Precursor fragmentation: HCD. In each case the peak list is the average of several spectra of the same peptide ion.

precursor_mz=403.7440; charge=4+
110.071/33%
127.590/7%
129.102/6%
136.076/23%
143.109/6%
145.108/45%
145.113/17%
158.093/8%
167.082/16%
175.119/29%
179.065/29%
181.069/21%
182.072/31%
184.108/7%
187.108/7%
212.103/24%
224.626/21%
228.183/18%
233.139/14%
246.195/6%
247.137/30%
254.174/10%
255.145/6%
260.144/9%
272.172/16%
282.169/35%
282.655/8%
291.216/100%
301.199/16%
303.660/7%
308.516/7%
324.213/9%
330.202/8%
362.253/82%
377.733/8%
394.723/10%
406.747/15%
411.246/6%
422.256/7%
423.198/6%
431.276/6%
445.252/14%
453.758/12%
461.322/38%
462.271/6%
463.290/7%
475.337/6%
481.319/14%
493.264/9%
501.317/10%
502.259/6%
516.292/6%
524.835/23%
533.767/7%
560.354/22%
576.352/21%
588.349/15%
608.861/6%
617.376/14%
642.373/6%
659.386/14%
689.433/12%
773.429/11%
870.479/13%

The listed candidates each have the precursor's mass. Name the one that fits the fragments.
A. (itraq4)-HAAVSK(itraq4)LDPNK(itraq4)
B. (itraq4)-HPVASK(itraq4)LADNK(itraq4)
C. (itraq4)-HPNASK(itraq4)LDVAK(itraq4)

Option: C; peptide: (itraq4)-HPNASK(itraq4)LDVAK(itraq4).

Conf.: firm, 99%
Fragment ions:
  291.216 y(1)
  362.253 y(2)
  145.108 tag ion
  461.322 y(3)
  282.169 b(1)
  110.071 H immonium
  247.137 b(3)^2
  212.103 int PN
  524.835 y(7)^2
  560.354 y(8)^2
  576.352 y(4)
  588.349 int SK(itraq4)LD
  481.319 y(6)^2
  617.376 y(9)^2
  689.433 y(5)
  453.758 b(6)-NH3^2
  501.317 int K(itraq4)LD
  254.174 a(1)
  493.264 b(3)
  282.655 b(4)^2
  308.516 b(6)^3
  184.108 int PN-CO
  608.861 y(9)-NH3^2
  462.271 b(6)^2
  642.373 int PNASK(itraq4)
  431.276 int ASK(itraq4)